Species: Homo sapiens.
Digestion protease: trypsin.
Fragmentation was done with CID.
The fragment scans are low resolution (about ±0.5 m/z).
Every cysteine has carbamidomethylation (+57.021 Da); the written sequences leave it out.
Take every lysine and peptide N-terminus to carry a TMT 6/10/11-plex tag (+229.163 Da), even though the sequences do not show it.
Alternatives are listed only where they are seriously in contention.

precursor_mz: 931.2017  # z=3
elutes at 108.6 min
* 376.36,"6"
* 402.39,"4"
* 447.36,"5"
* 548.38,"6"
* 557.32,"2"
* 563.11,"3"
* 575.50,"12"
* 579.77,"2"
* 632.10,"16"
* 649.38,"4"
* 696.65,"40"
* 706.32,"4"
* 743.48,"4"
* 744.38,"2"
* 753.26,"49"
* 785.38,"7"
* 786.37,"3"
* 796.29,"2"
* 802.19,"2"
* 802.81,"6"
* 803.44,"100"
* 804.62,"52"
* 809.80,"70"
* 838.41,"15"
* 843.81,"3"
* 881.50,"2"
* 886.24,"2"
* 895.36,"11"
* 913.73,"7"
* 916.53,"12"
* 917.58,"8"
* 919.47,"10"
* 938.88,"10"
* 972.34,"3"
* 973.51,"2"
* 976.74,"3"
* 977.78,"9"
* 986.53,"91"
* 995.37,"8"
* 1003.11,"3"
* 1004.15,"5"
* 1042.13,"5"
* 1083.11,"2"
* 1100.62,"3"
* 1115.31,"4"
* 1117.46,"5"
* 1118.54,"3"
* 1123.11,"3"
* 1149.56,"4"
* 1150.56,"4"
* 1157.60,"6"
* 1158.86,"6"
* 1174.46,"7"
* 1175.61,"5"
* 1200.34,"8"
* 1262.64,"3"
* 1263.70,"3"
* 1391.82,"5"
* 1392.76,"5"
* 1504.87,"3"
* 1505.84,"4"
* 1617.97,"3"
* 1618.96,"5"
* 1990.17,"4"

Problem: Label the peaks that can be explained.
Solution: 376.36 y1 +K, 447.36 y2 +A, 548.38 y3 +T, 649.38 y4 +T, 706.32 y5 +G, 803.44 y6 +P, 402.39 y6(2+), 916.53 y7 +L, 1117.46 y9 +NS, 557.32 b3 +ILT, 743.48 b5 +SV, 986.53 b7 +DQ, 1149.56 b8 +Y, 575.50 b8(2+), 1262.64 b9 +L, 632.10 b9(2+), 1391.82 b10 +E, 696.65 b10(2+), 1504.87 b11 +L, 753.26 b11(2+), 1617.97 b12 +I, 809.80 b12(2+), 838.41 b13(2+) +G, 895.36 b14(2+) +N, 938.88 b15(2+) +S, 995.37 b16(2+) +L, 785.38 y6-18, 1100.62 y9-17, 1157.60 y10-17, 744.38 b5 M+1, 804.62 y6 M+1, 917.58 y7 M+1, 1118.54 y9 M+1

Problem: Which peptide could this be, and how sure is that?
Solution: ILTSVDQYLELIGNSLPGTTAK
Match confidence: 0.99

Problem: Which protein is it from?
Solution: Protein Niban 2 (NIBAN2, Q96TA1), residues 124 to 145.